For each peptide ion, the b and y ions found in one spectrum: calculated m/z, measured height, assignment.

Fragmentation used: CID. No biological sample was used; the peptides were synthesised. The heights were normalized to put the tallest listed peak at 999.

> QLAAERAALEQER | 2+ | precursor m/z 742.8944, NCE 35
242.150	68	b2
304.162	32	y2
313.187	97	b3
335.188	19	b6^2+
373.196	31	y6^2+
384.224	72	b4
406.225	53	b8^2+
432.220	929	y3
486.765	984	y8^2+
513.267	128	b5
527.288	121	b10^2+
551.286	80	y9^2+
561.263	278	y4
586.805	184	y10^2+
591.317	81	b11^2+
622.323	346	y11^2+
655.839	125	b12^2+
669.368	306	b6
674.347	324	y5
678.865	212	y12^2+
745.384	52	y6
811.442	145	b8
816.421	888	y7
924.526	238	b9
972.522	203	y8
1053.569	999	b10
1101.565	15	y9
1172.602	16	y10
1181.627	135	b11
1243.639	33	y11
1310.670	800	b12
1356.723	8	y12

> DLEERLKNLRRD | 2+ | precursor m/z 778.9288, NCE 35
229.118	1	b2
290.146	1	y2
358.161	1	b3
401.238	1	y6^2+
442.745	1	b7^2+
446.247	1	y3
487.203	1	b4
499.767	1	b8^2+
535.831	7	y8^2+
556.309	1	b9^2+
559.331	1	y4
600.352	14	y9^2+
634.359	15	b10^2+
643.305	34	b5
664.873	25	y10^2+
673.374	1	y5
712.410	195	b11^2+
721.415	999	y11^2+
756.389	1	b6
801.469	1	y6
884.484	2	b7
914.553	1	y7
998.527	3	b8
1070.654	1	y8
1111.611	2	b9
1199.697	1	y9
1267.712	35	b10
1328.739	1	y10

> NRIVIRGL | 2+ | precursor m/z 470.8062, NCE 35
132.102	1	y1
189.123	105	y2
242.156	10	b4^2+
271.151	339	b2
279.192	16	y5^2+
298.698	14	b5^2+
345.224	184	y3
376.748	999	b6^2+
384.235	168	b3
413.785	134	y7^2+
458.309	281	y4
483.304	355	b4
557.377	798	y5
596.388	532	b5
670.461	982	y6
752.489	2	b6
809.510	59	b7
826.562	2	y7

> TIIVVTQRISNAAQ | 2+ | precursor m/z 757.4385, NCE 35
218.114	31	y2
289.151	38	y3
328.223	22	b3
380.209	2	y7^2+
403.194	57	y4
427.292	20	b4
444.238	7	y8^2+
456.287	21	b8^2+
490.226	66	y5
494.762	15	y9^2+
512.829	12	b9^2+
526.360	27	b5
544.296	7	y10^2+
556.345	13	b10^2+
593.831	2	y11^2+
603.310	32	y6
613.367	45	b11^2+
627.408	59	b6
648.885	504	b12^2+
650.373	48	y12^2+
684.404	999	b13^2+
706.915	16	y13^2+
887.469	17	y8
911.567	59	b8
988.517	41	y9
1024.651	186	b9
1087.585	19	y10
1111.683	188	b10
1186.654	10	y11
1225.726	210	b11
1296.763	117	b12
1299.738	4	y12
1367.801	414	b13

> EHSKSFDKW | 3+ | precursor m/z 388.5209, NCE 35
134.058	1	b2^2+
167.100	2	y2^2+
205.097	243	y1
241.622	40	b4^2+
267.109	121	b2
285.138	13	b5^2+
298.147	39	y4^2+
333.192	167	y2
341.663	183	y5^2+
354.141	18	b3
358.672	52	b6^2+
405.711	223	y6^2+
416.185	22	b7^2+
448.219	205	y3
449.227	953	y7^2+
480.233	999	b8^2+
482.236	36	b4
517.756	71	y8^2+
569.268	1	b5
595.287	85	y4
682.320	68	y5
716.336	5	b6
810.414	1	y6
831.363	5	b7

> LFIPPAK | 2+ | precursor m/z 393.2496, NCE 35
147.113	10	y1
218.150	1	y2
261.160	613	b2
263.173	19	y5^2+
315.203	10	y3
336.708	16	y6^2+
374.244	238	b3
412.255	506	y4
471.297	4	b4
525.340	999	y5
568.349	6	b5
639.386	10	b6
672.408	66	y6

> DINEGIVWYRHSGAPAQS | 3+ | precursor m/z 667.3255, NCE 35
229.118	86	b2
234.108	16	y2
305.146	2	y3
343.161	20	b3
402.198	36	y4
472.204	60	b4
473.235	26	y5
529.225	33	b5
530.257	12	y6
537.260	25	y10^2+
617.289	68	y7
630.299	56	y11^2+
642.309	123	b6
679.834	62	y12^2+
692.344	24	b11^2+
735.860	16	b12^2+
736.376	54	y13^2+
741.378	71	b7
754.348	13	y8
764.886	216	y14^2+
799.889	179	b14^2+
829.408	94	y15^2+
848.416	30	b15^2+
883.934	721	b16^2+
886.429	992	y16^2+
910.449	8	y9
927.457	13	b8
942.971	10	y17^2+
947.963	999	b17^2+
1073.512	9	y10
1090.520	31	b9

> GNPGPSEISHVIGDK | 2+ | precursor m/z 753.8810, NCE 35
262.140	1	y2
269.124	1	b3
319.161	16	y3
326.146	4	b4
378.206	1	y7^2+
423.199	1	b5
432.245	25	y4
499.269	1	y9^2+
510.231	1	b6
531.314	8	y5
542.785	1	y10^2+
591.312	41	y11^2+
594.804	1	b12^2+
619.822	11	y12^2+
623.315	2	b13^2+
639.273	4	b7
668.349	999	y13^2+
668.373	999	y6
680.828	4	b14^2+
725.370	5	y14^2+
755.405	1	y7
839.389	3	b9
868.489	26	y8
976.448	8	b10
997.531	11	y9
1075.517	23	b11
1084.563	5	y10
1181.616	56	y11
1188.601	31	b12
1238.638	24	y12
1245.622	2	b13
1335.690	9	y13
1360.649	9	b14

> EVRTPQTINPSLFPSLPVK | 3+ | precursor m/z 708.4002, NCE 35
229.118	6	b2
246.181	7	y2
272.179	3	y5^2+
320.705	43	y6^2+
343.234	204	y3
356.193	15	b6^2+
385.219	31	b3
394.239	91	y7^2+
406.717	104	b7^2+
456.318	20	y4
463.259	382	b8^2+
486.267	27	b4
494.297	39	y9^2+
520.280	484	b9^2+
542.824	961	y10^2+
543.350	897	y5
568.807	98	b10^2+
583.320	30	b5
599.845	696	y11^2+
612.323	105	b11^2+
640.403	901	y6
656.387	79	y12^2+
668.865	194	b12^2+
711.378	24	b6
742.399	482	b13^2+
787.471	897	y7
790.925	33	b14^2+
812.426	197	b7
819.467	38	y15^2+
834.441	21	b15^2+
869.991	44	y16^2+
890.983	289	b16^2+
900.555	260	y8
925.510	617	b8
939.510	18	b17^2+
987.587	127	y9
989.044	135	b18^2+
997.575	34	y18^2+
1039.553	538	b9
1084.640	999	y10
1136.606	2	b10
1198.683	492	y11
1223.638	6	b11
1311.767	8	y12
1336.722	17	b12
1412.815	1	y13
1483.790	9	b13
1667.875	1	b15